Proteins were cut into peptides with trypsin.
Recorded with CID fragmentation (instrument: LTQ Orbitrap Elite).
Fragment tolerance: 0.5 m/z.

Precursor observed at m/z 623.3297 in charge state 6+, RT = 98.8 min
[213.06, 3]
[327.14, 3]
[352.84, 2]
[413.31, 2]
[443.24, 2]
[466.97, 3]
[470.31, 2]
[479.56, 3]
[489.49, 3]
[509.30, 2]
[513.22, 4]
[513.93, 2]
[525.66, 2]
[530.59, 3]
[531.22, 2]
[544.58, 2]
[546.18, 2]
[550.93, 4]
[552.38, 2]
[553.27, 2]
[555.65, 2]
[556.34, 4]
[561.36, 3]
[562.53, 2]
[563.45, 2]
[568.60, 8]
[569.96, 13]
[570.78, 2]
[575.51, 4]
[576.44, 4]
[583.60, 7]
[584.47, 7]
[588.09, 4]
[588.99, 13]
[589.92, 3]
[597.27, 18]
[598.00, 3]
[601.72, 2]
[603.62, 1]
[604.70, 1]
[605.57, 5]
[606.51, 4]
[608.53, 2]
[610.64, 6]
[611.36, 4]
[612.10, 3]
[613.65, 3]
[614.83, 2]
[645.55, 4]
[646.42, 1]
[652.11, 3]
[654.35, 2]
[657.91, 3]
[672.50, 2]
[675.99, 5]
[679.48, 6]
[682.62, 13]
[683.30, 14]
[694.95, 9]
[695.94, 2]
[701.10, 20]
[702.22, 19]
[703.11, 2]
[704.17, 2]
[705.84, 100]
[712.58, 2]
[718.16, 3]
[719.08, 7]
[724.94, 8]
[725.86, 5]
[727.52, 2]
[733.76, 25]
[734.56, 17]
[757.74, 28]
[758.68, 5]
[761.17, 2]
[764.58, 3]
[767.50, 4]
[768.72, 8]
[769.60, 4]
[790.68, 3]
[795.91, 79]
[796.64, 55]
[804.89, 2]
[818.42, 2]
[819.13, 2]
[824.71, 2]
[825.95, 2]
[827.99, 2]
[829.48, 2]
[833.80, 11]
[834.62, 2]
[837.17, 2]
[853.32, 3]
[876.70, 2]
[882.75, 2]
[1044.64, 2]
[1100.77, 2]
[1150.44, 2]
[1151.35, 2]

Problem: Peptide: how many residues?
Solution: 32 amino acid residues.

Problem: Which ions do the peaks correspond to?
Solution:
* 795.91 = y20 3+
* 757.74 = y19 3+
* 733.76 = b13 2+ or y18 3+
* 701.10 = y17 3+
* 588.99 = y9 2+
* 833.80 = y21 3+
* 694.95 = y17-H2O 3+
* 768.72 = y12 2+ or b14 2+
* 327.14 = b3

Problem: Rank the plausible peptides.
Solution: {"LVNPEELKQDAIDAVEQHGIVFIDEIDKIC(+57.02)KR": "99%"}

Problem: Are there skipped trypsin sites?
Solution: Cleavage did not occur after K8, K28 and K31; the total is 3.

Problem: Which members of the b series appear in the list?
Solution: b3.

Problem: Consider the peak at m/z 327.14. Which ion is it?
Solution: Identity of m/z 327.14: b3 - the first 3 residues (LVN), charge 1+.